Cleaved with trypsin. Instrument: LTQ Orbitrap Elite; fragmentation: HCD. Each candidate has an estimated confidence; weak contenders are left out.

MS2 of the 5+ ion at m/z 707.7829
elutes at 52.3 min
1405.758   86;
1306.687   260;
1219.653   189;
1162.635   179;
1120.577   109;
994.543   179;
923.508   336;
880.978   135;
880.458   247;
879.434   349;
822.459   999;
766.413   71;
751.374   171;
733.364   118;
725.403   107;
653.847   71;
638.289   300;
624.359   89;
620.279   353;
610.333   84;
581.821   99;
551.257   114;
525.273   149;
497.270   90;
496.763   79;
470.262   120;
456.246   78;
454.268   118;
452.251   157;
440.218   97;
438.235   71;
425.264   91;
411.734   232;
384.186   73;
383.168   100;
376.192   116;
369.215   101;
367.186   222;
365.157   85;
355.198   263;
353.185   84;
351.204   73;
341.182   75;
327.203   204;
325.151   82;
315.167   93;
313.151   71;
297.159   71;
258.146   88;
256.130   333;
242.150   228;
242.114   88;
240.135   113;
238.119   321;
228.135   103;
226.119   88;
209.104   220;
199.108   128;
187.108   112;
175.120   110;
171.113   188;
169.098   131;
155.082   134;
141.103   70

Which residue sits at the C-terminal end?
Arginine, symbol R.

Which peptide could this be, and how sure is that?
{"AHSSPASLQLGAVSPGTLTPTGVVSGPAATPTAQHLR": "confident, 99%"}

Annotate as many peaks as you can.
175.120 → y1
425.264 → y3
624.359 → y5
725.403 → y6
822.459 → y7
411.734 → y7^2+
923.508 → y8
994.543 → y9
1162.635 → y11
581.821 → y11^2+
1405.758 → y14
209.104 → b2
383.168 → b4
551.257 → b6
638.289 → b7
751.374 → b8
376.192 → b8^2+
879.434 → b9
440.218 → b9^2+
496.763 → b10^2+
525.273 → b11^2+
1120.577 → b12
1219.653 → b13
1306.687 → b14
653.847 → b14^2+
365.157 → b4-H2O
620.279 → b7-H2O
733.364 → b8-H2O
367.186 → b8-H2O^2+
141.103 → int PA-CO
155.082 → int PG
169.098 → int PA
171.113 → int LG
187.108 → int VS
199.108 → int TP
226.119 → int GPA
228.135 → int GAV
238.119 → int SPA-H2O
240.135 → int PAA
242.114 → int SPG
242.150 → int LQ
256.130 → int SPA
258.146 → int AVS
297.159 → int GPAA
313.151 → int SGPA
315.167 → int GAVS
341.182 → int VSPG
355.198 → int AVSP
369.215 → int PASL
438.235 → int PAATP
454.268 → int PTGVV
470.262 → int PGTLT
497.270 → int PASLQ

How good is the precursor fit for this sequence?
The m/z calculates to 707.7791, so the error is +5.4 ppm.

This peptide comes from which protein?
Transcriptional coactivator YAP1 (YAP1, P46937), residues 125 to 161.